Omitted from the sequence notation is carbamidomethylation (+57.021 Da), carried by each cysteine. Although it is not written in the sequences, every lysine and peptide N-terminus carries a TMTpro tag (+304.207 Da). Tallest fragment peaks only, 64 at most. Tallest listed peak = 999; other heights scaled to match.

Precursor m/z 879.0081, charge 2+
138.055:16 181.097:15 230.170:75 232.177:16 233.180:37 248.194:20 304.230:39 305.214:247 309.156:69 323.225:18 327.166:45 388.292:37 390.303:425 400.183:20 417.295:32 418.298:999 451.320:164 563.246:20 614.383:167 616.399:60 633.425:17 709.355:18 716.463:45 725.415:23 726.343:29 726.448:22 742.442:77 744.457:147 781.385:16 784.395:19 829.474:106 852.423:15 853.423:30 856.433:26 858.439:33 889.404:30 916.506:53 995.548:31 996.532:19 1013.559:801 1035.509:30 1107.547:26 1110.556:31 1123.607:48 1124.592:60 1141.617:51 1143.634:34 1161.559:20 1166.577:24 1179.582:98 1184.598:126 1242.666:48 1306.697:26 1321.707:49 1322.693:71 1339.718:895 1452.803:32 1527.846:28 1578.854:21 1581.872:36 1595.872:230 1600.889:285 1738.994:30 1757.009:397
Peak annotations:
- 451.320: y1
- 614.383: y2
- 742.442: y3
- 829.474: y4
- 916.506: y5
- 1013.559: y6
- 1141.617: y7
- 1242.666: y8
- 1339.718: y9
- 418.298: b1
- 616.399: b3
- 744.457: b4
- 1143.634: b8
- 1306.697: b9
- 725.415: y3-NH3
- 995.548: y6-H2O
- 996.532: y6-NH3
- 1123.607: y7-H2O
- 1124.592: y7-NH3
- 1321.707: y9-H2O
- 1322.693: y9-NH3
- 726.448: b4-H2O
- 390.303: a1
- 716.463: a4
- 1757.009: parent
- 309.156: internal PTQ-H2O
- 327.166: internal PTQ
- 400.183: internal QPSS
- 563.246: internal PSSQY
- 305.214: intact tag
Best candidate: IPTQPSSQYK
Probability: 99%
Next best: none in contention
Elemental formula: C67[13C]14H131N15[15N]4O23 | Error: +0.0 ppm | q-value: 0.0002 | Neutral mass: 1756.002 Da

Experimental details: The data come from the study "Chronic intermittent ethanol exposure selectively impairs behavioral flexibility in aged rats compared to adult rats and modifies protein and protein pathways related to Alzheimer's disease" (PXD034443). The sample under study is from Rattus norvegicus. Sample conditions: material: hippocampus; time: young adult (8 weeks old at start); tmt mix: ethanol gavage and water gavage rats; fraction: 11. The peptides result from digestion with trypsin. Which instrument? Q Exactive HF.